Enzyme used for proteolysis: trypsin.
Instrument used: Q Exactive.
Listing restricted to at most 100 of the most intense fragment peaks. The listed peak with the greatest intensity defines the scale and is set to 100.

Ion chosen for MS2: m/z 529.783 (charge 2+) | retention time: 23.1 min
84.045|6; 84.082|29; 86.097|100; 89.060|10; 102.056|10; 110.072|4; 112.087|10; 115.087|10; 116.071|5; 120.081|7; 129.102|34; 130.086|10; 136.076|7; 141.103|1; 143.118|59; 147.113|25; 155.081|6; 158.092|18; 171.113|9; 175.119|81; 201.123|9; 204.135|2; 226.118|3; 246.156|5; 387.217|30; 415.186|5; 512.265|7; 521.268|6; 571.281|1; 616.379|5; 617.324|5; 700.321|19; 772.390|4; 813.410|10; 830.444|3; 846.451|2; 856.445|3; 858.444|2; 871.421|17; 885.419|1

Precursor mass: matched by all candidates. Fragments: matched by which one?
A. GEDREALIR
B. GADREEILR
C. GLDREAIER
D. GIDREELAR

(D)
b and y ions that find a matching peak: 1 for A, 1 for B, 5 for C and 8 for D.

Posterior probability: 99%
Annotated peaks: {"immonium E-H2O": 84.045, "immonium L/I": 86.097, "immonium E": 102.056, "immonium R-NH3": 112.087, "a2": 143.118, "y1-NH3": 158.092, "b2": 171.113, "y1": 175.119, "y2": 246.156, "y6²⁺": 387.217, "p-NH3²⁺": 521.268, "b5": 571.281, "y5": 617.324, "b6": 700.321, "b7": 813.410, "y7-NH3": 871.421}